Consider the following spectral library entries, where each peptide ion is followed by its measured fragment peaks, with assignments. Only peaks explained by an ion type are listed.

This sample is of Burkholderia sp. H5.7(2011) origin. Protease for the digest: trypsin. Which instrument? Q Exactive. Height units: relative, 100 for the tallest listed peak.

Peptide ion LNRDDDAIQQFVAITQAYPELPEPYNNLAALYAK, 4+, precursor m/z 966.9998
1. 301.154;10% internal TQA
2. 340.187;58% internal PEL
3. 381.214;33% y3
4. 503.262;10% internal QQFV
5. 566.288;15% internal PELPE
6. 585.282;51% b10++
7. 619.330;80% y11++
8. 636.375;18% y6
9. 658.814;39% b11++
10. 729.323;11% b6
11. 732.386;61% y13++
12. 743.871;15% b13++
13. 800.356;35% b7
14. 863.508;11% y8
15. 901.971;35% y16++
16. 913.436;53% b8
17. 950.491;13% b17++
18. 977.543;33% y9
19. 983.511;13% y17++
20. 1041.499;34% b9
21. 1169.562;19% b10
22. 1237.649;100% y11
23. 1415.679;32% b12
24. 1463.767;95% y13
25. 1486.734;16% b13
26. 1599.806;12% b14
27. 1802.932;39% y16
How sure: 0.99

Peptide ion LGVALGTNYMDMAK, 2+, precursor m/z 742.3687
1. 129.103;23% y1-H2O
2. 136.076;10% immonium Y
3. 143.118;10% a2
4. 147.113;12% y1
5. 157.134;16% internal AL-CO
6. 171.113;26% b2
7. 185.129;11% internal AL
8. 218.151;8% y2
9. 228.135;25% internal GVA
10. 242.150;7% internal ALG
11. 270.181;48% b3
12. 284.197;5% internal VAL
13. 313.224;21% a4
14. 341.219;34% b4
15. 349.191;13% y3
16. 464.219;20% y4
17. 595.258;14% y5
18. 758.320;12% y6
19. 872.362;14% y7
20. 973.410;17% y8
21. 1012.420;10% y9-H2O
22. 1030.434;100% y9
23. 1125.504;5% y10-H2O
24. 1143.519;42% y10
25. 1214.559;32% y11
26. 1370.651;5% y13
How sure: 0.99

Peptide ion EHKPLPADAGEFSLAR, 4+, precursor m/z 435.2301
1. 120.081;100% immonium F
2. 141.102;6% internal PA-CO
3. 158.093;5% y1-NH3
4. 159.078;6% internal AD-CO
5. 169.098;5% internal PA
6. 173.129;16% internal SL-CO
7. 175.119;26% y1
8. 183.114;3% internal SL-H2O
9. 183.150;11% internal PL-CO
10. 187.071;8% internal AD
11. 201.124;10% internal SL
12. 207.113;5% internal FS-CO
13. 211.145;3% internal PL
14. 229.129;8% y2-NH3
15. 235.110;4% internal FS
16. 246.157;30% y2
17. 249.099;7% b2-H2O
18. 267.109;9% b2
19. 284.123;16% internal PAD
20. 355.164;3% internal PADA
21. 359.240;33% y3
22. 377.196;4% b3-H2O
23. 428.261;4% y4-H2O
24. 429.250;3% y4-NH3
25. 444.731;6% b8++
26. 446.273;52% y4
27. 471.245;4% b9-H2O++
28. 480.251;5% b9++
29. 499.755;5% b10-H2O++
30. 508.759;8% b10++
31. 541.224;3% internal PADAGE
32. 573.285;5% b11++
33. 575.331;4% y5-H2O
34. 587.329;6% b5-H2O
35. 593.343;17% y5
36. 605.339;4% b5
How sure: 0.99